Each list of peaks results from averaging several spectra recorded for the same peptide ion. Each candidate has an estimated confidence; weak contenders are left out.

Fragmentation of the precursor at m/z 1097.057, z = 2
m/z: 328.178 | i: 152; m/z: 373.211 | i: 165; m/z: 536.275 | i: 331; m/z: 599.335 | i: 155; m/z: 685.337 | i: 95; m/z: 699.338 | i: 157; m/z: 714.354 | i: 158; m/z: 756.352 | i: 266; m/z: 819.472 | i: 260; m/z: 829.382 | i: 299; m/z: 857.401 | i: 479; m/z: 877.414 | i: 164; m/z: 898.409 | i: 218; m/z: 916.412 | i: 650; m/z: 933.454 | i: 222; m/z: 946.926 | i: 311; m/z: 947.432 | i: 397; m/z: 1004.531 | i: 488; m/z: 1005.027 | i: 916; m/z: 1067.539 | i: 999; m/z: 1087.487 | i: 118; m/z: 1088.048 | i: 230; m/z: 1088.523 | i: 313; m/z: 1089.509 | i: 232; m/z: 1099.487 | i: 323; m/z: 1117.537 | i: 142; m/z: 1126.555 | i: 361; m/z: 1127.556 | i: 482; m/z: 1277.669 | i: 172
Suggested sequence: LDVLGTDDSPIPITGYYTPR (99%)
PTMs: none | Molecular formula: C99H153N23O33 | Calculated monoisotopic mass: 2192.1001 Da | Cleavages seen: 11 of 19 | Residues the ladder does not order: L1-V3, L4-T6, P10-I11, P12-I13, T18-R20
Explained peaks: y9 at 1067.539, b9 at 916.412, b11 M+1 at 1127.556, y7 at 857.401, b11 at 1126.555, y4 at 536.275, parent-NH3^2+ at 1088.523, b8 at 829.382, y6 at 756.352, parent-H2O^2+ at 1088.048, y17^2+ at 933.454, b9-H2O at 898.409, y11 at 1277.669, y3 at 373.211, b7 at 714.354, y5 at 699.338, b6 at 599.335, b3 at 328.178

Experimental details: The sample derives from Zea mays. Peptide fragmentation: CID.